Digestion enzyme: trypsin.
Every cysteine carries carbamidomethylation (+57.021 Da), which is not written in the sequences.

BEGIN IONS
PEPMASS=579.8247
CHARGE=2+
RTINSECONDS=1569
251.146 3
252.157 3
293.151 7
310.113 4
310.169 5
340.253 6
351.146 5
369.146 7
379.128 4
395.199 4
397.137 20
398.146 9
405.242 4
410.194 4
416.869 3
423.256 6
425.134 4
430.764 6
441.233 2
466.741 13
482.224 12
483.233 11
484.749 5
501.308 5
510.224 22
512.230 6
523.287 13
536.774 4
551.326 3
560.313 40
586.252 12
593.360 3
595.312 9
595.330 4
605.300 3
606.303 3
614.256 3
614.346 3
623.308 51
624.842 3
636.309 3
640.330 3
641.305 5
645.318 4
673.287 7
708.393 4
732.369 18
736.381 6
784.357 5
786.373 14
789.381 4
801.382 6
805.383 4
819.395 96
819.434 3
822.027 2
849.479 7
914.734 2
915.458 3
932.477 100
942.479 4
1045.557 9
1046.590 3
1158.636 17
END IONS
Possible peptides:
#1 LILSGDHIYK [secure, 99%]
Error: -8.3 ppm
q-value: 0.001
Residues whose order the peaks leave open: G5-D6, Y9-K10
Assignments: 310.169 is y2; 423.256 is y3; 560.313 is y4; 732.369 is y6; 819.395 is y7; 410.194 is y7^2; 932.477 is y8; 466.741 is y8^2; 1045.557 is y9; 523.287 is y9^2; 340.253 is b3; 736.381 is b7; 849.479 is b8; 293.151 is y2-17; 801.382 is y7-18; 915.458 is y8-17; 708.393 is a7; 1158.636 is p; 251.146 is internal HI; 310.113 is internal GDH